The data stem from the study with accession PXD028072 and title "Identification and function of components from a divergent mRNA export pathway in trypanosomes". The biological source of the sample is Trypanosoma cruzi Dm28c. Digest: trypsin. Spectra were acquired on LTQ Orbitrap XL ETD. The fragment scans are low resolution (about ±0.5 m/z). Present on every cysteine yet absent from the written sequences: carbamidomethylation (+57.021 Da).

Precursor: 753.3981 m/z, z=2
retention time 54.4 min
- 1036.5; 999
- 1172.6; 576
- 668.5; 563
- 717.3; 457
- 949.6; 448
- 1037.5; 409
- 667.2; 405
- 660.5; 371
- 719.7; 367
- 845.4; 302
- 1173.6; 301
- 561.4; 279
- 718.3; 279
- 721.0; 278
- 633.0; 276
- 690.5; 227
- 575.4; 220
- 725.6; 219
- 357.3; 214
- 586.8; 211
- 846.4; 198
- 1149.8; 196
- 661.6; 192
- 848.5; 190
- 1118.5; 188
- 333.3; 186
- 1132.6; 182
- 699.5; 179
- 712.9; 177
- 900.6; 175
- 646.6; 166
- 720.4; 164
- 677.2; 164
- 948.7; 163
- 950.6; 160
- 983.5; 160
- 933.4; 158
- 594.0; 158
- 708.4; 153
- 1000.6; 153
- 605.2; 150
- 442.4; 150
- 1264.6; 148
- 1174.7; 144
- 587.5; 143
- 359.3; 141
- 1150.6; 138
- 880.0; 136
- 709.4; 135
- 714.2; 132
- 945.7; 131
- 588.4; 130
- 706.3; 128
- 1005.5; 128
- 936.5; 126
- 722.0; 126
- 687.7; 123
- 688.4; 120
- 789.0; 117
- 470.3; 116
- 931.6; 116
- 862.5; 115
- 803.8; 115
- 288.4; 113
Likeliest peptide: GLADISTEMKELAK
Match confidence: confident
Could also be: none found
Modified residues: none; Elemental formula: C64H112N16O23S; Theoretical neutral mass: 1504.7807 Da; Precursor error: +0.6 ppm; Intensity explained: 31%; Bond coverage: 7 of 13; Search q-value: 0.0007; From protein: dihydrolipoyllysine-residue acetyltransferase (TCDM_04768, V5BFP9); Protein positions: 351-364; Observed mass: 1504.782 Da; Order not fixed by the main ion series: G1-L2, E8-M9, K10-K14
Peak assignments:
- 1036.5; 999 (y9)
- 1172.6; 576 (n/a)
- 668.5; 563 (y12^2)
- 717.3; 457 (n/a)
- 949.6; 448 (y8)
- 1037.5; 409 (y9+i)
- 667.2; 405 (n/a)
- 660.5; 371 (n/a)
- 719.7; 367 (n/a)
- 845.4; 302 (n/a)
- 1173.6; 301 (n/a)
- 561.4; 279 (n/a)
- 718.3; 279 (n/a)
- 721.0; 278 (n/a)
- 633.0; 276 (y11^2)
- 690.5; 227 (n/a)
- 575.4; 220 (y10^2)
- 725.6; 219 (n/a)
- 357.3; 214 (b4)
- 586.8; 211 (n/a)
- 846.4; 198 (n/a)
- 1149.8; 196 (y10)
- 661.6; 192 (n/a)
- 848.5; 190 (y7)
- 1118.5; 188 (n/a)
- 333.3; 186 (n/a)
- 1132.6; 182 (n/a)
- 699.5; 179 (n/a)
- 712.9; 177 (n/a)
- 900.6; 175 (n/a)
- 646.6; 166 (n/a)
- 720.4; 164 (n/a)
- 677.2; 164 (n/a)
- 948.7; 163 (n/a)
- 950.6; 160 (y8+i)
- 983.5; 160 (n/a)
- 933.4; 158 (n/a)
- 594.0; 158 (n/a)
- 708.4; 153 (n/a)
- 1000.6; 153 (n/a)
- 605.2; 150 (n/a)
- 442.4; 150 (a5 or y4-H2O)
- 1264.6; 148 (y11)
- 1174.7; 144 (n/a)
- 587.5; 143 (n/a)
- 359.3; 141 (n/a)
- 1150.6; 138 (y10+i)
- 880.0; 136 (n/a)
- 709.4; 135 (n/a)
- 714.2; 132 (n/a)
- 945.7; 131 (n/a)
- 588.4; 130 (y5)
- 706.3; 128 (n/a)
- 1005.5; 128 (n/a)
- 936.5; 126 (n/a)
- 722.0; 126 (n/a)
- 687.7; 123 (n/a)
- 688.4; 120 (n/a)
- 789.0; 117 (n/a)
- 470.3; 116 (b5)
- 931.6; 116 (n/a)
- 862.5; 115 (n/a)
- 803.8; 115 (n/a)
- 288.4; 113 (n/a)